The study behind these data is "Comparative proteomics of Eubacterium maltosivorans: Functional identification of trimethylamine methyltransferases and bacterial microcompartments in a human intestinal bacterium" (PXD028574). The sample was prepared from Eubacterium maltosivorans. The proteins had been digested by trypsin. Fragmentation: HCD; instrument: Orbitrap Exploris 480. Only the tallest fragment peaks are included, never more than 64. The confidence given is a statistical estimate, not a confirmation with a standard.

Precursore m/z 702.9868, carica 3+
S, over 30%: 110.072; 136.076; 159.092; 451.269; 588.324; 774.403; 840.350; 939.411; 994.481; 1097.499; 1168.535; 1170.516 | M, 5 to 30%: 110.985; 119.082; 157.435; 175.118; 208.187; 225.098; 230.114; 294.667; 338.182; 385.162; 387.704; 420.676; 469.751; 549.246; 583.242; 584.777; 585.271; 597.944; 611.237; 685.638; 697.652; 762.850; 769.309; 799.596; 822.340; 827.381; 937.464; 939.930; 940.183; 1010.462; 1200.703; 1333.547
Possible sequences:
1. TQSHEADAVACGYWHLYR: secure, 99%
Elemental formula: C93H131N27O28S; Source protein: Pyruvate:ferredoxin oxidoreductase (nifJ, A0A4P9C5U9); Protein positions: 1089-1106; Precursor neutral mass: 2105.939 Da; Order taken from the database: T1-Q2, S3-H4, A6-D7
Marked peaks:
- b8+, 840.350
- y9+, 1168.535
- y4+, 588.324
- y8+, 1097.499
- b9+, 939.411
- y5+, 774.403
- immonium Y, 136.076
- y3+, 451.269
- y7+, 994.481
- immonium W, 159.092
- immonium H, 110.072
- b2+, 230.114
- y8++, 549.246
- y4++, 294.667
- y14++, 827.381
- y2+, 338.182
- y5++, 387.704
- b13+, 1333.547
- b7+, 769.309
- y9++, 584.777
- b8-H2O+, 822.340
- SH internal, 225.098
- b5+, 583.242
- b7++, 385.162
- b8++, 420.676
- y6+, 937.464
- y13++, 762.850
- y1+, 175.118
- b10+, 1010.462